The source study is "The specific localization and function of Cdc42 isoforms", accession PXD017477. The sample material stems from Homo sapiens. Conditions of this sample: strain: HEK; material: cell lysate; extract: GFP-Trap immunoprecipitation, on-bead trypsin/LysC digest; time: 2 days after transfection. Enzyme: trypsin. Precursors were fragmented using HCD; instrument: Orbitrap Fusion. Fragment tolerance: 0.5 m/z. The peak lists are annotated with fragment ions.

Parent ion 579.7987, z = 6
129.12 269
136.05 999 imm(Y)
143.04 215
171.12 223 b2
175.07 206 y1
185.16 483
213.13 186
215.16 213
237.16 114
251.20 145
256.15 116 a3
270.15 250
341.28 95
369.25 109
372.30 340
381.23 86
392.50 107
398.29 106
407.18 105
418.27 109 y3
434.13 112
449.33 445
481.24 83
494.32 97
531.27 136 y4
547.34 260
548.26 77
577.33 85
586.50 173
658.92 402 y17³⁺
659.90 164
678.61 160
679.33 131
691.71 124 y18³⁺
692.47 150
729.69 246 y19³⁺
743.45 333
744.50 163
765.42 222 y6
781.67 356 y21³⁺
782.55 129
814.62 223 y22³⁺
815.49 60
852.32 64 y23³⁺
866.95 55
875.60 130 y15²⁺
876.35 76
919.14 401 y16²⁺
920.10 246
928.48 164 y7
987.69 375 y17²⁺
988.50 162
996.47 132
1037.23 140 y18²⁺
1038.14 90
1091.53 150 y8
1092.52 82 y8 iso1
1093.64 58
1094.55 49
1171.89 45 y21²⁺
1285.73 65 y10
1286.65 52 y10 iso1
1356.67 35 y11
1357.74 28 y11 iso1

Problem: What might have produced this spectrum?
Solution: VALTENYELVGVIVHSGQAHAGHYYSFIKDR
Conf.: 0.99
Other possibilities: none